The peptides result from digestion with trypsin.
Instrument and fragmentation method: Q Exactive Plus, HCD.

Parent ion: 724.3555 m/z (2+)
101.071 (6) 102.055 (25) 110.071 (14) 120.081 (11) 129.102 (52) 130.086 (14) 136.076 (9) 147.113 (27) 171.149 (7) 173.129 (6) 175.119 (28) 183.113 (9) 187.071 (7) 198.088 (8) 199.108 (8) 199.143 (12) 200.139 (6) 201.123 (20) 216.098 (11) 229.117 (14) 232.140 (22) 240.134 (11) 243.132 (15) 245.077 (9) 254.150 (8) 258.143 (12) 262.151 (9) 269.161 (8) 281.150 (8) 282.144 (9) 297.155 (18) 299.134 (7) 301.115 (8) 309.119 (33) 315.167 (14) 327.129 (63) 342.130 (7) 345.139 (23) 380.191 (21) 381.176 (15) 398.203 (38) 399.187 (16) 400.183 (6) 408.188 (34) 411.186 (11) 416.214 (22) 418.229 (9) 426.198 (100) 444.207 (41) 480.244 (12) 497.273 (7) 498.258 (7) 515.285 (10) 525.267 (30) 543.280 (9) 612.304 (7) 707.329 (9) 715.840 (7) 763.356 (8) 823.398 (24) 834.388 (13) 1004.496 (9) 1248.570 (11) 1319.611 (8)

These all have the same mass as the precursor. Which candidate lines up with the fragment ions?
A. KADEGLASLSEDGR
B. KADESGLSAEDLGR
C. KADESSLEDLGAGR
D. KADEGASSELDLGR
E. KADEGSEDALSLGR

Choice A (KADEGLASLSEDGR).

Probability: 99%
Peak labels: 426.198 -> b4-H2O; 444.207 -> b4; 175.119 -> y1; 102.055 -> immonium E; 232.140 -> y2; 416.214 -> a4; 297.155 -> b3-H2O; 315.167 -> b3; 834.388 -> y8; 1248.570 -> y12; 183.113 -> b2-NH3; 1004.496 -> y10; 1319.611 -> y13; 763.356 -> y7; 715.840 -> parent-NH3²⁺; 200.139 -> b2